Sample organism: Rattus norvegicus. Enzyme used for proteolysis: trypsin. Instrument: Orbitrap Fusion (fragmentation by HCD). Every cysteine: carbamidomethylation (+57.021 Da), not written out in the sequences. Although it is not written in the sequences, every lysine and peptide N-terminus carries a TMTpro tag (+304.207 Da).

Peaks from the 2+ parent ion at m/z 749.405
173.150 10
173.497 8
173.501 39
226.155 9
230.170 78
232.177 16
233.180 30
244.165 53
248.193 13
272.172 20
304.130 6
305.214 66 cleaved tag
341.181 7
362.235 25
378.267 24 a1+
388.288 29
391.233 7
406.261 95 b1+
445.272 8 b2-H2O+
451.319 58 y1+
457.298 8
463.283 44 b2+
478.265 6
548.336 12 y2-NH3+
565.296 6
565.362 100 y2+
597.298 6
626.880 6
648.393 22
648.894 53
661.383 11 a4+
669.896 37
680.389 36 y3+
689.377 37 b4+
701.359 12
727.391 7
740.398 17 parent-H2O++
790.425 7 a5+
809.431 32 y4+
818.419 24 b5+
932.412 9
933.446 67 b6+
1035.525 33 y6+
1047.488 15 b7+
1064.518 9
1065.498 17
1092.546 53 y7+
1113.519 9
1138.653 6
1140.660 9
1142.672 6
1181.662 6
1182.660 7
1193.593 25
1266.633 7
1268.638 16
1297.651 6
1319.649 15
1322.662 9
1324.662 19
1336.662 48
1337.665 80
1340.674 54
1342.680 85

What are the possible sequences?
1. TGPEEDNK (confidence 99%)

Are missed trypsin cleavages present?
None.

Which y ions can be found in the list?
y1, y2, y3, y4, y6 and y7.